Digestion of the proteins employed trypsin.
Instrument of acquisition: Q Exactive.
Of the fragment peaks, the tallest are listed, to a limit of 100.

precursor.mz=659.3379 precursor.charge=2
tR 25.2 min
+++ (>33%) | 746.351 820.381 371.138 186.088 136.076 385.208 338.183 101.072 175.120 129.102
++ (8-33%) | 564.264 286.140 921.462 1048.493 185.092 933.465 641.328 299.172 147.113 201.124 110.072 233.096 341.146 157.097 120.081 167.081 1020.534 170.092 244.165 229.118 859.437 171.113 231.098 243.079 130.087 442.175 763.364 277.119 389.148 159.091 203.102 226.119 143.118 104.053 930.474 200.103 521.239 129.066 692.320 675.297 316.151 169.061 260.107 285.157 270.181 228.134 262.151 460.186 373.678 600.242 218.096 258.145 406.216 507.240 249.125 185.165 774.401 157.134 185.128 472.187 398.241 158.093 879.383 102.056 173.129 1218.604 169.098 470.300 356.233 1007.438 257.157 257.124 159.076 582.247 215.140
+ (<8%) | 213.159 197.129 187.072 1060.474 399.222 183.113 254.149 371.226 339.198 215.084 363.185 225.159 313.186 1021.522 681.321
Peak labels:
  101.072 Q immonium
  102.056 E immonium
  129.102 a2
  130.087 y1-NH3
  147.113 y1
  157.097 b2
  257.124 internal GAQ
  258.145 y2-H2O
  270.181 b3
  286.140 internal GLD
  363.185 y3
  385.208 b4
  399.222 internal GLDI
  507.240 y5
  564.264 y6
  675.297 y7-NH3
  692.320 y7
  763.364 y8
  820.381 y9
  933.465 y10
  1048.493 y11
  1218.604 y13
Assignment: VGLDIGAQGGSSEK (99%)
Modifications: none
Precursor error: +3.1 ppm
Explained intensity: 28%
Cleavages seen: 11 of 13
Neutral mass: 1316.661 Da
Termini: one end was not made by the enzyme
Stretches of unproven order: G10-S11, S12-E13